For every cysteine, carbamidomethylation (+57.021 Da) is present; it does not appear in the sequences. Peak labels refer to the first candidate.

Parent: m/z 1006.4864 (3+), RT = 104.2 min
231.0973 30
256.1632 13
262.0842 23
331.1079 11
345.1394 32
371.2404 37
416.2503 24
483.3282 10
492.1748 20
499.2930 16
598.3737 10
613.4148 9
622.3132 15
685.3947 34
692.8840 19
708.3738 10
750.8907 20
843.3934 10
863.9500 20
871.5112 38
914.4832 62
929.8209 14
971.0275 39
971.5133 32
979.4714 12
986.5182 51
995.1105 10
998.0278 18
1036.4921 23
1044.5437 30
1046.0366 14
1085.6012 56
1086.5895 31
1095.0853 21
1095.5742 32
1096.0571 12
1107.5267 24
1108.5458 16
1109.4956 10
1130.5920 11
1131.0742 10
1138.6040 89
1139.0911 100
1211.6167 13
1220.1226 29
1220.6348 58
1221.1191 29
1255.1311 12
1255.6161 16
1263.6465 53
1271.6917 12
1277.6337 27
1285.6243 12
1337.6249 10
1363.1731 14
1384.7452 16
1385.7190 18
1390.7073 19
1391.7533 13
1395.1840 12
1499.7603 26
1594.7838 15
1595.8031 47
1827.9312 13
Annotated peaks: y3 +PVR 371.2404 | y4 +Q 499.2930 | y5 +V 598.3737 | y6 +S 685.3947 | y8 +SV 871.5112 | y9 +D 986.5182 | y10 +V 1085.6012 | y13 +NGK 1384.7452 | y13^2+ 692.8840 | y14 +D 1499.7603 | y16^2+ +NL 863.9500 | y17 +T 1827.9312 | y17^2+ 914.4832 | y18^2+ +I 971.0275 | y19^2+ +F 1044.5437 | y20^2+ +T 1095.0853 | y21^2+ +S 1138.6040 | y22^2+ +Y 1220.1226 | y23^2+ +S 1263.6465 | b2 +TE 231.0973 | b3 +N 345.1394 | b4 +M[+15.9949] 492.1748 | y20-NH3^2+ 1086.5895 | y22-NH3^2+ 1211.6167 | y23-NH3^2+ 1255.1311 | internal-NM[+15.9949] 262.0842 | y22^2+ isotope 1220.6348
Best match: TENM[+15.9949]SYSTFITNLDNGKVDSVSVQPVR
Confidence: firm
Modified residues: oxidation on M4; Chemical formula: C128H205N35O47S; Bond coverage: 19 of 26; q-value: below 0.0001; Protein's organism: Bacillus atrophaeus; Measured neutral mass: 3016.437 Da

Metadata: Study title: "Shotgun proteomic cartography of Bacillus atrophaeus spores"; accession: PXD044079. The origin of the sample is Bacillus atrophaeus ATCC 9372. Recorded for this sample: strain: ATCC 9372; material: spores; extract: SDS-PAGE single band, trypsin digest. The protease here was trypsin. Spectrometer: Q Exactive HF.